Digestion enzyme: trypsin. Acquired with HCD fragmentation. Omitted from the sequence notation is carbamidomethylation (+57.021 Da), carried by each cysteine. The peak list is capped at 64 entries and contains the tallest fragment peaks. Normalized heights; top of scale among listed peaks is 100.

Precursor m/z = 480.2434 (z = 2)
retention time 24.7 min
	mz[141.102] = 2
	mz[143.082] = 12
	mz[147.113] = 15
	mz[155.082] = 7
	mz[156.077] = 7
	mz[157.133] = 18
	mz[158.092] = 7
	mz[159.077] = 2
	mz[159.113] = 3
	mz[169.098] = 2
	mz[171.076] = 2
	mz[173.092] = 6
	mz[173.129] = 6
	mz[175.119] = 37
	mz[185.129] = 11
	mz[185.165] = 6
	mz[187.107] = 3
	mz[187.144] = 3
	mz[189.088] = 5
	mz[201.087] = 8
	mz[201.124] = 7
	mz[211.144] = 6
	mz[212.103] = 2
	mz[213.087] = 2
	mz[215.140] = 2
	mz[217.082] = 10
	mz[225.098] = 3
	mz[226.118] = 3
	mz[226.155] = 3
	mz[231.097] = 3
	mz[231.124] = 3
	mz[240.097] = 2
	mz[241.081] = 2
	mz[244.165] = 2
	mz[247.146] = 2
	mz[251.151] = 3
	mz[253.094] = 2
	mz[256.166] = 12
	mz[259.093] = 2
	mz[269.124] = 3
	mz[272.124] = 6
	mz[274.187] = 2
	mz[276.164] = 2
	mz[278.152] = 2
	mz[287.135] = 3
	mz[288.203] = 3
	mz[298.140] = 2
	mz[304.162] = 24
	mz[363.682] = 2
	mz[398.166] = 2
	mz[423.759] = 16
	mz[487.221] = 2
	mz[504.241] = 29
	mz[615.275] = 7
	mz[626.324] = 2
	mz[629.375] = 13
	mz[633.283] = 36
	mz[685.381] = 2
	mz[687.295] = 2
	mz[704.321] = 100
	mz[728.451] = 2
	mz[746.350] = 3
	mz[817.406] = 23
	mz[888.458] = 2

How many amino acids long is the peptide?
Its length is 9 residues.

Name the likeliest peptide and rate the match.
AAIAEAEER - confident, 99%

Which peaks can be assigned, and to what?
143.082 [b2] | 157.133 [int AI-CO] | 158.092 [y1-NH3] | 173.092 [int AE-CO] | 175.119 [y1] | 185.129 [int AI] | 201.087 [int AE] | 231.097 [int EE-CO] | 241.081 [int EE-H2O] | 256.166 [b3] | 259.093 [int EE] | 272.124 [int AEA] | 287.135 [y2-NH3] | 304.162 [y2] | 504.241 [y4] | 615.275 [y5-H2O] | 633.283 [y5] | 687.295 [y6-NH3] | 704.321 [y6] | 817.406 [y7]

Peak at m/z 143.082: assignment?
Identity of m/z 143.082: b2 - the first 2 residues (AA), charge 1+.

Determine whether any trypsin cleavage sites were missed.
Zero.